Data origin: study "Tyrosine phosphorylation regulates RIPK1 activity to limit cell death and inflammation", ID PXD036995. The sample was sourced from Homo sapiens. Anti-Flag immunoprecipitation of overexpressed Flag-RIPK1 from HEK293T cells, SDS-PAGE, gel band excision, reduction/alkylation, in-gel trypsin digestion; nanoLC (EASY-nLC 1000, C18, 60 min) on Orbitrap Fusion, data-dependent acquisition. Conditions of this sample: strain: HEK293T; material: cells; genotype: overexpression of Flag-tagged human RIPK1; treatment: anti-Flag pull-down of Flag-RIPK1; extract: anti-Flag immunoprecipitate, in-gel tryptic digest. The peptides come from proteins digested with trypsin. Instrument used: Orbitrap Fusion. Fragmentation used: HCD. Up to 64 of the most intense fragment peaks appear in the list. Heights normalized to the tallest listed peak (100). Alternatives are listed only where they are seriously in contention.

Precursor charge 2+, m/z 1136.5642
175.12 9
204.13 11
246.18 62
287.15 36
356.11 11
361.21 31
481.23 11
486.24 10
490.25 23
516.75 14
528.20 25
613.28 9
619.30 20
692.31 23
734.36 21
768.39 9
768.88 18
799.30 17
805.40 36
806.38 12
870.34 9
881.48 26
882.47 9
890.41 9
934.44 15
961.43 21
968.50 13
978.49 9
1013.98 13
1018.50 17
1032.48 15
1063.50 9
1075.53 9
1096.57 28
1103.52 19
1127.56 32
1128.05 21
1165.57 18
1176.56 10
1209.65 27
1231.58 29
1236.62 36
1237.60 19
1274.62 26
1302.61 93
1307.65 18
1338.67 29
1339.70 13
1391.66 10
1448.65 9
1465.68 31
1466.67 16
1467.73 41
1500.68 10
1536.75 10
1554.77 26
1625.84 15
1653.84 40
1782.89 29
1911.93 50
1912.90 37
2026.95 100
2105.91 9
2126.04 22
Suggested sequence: no reliable match
Observed mass: 2271.114 Da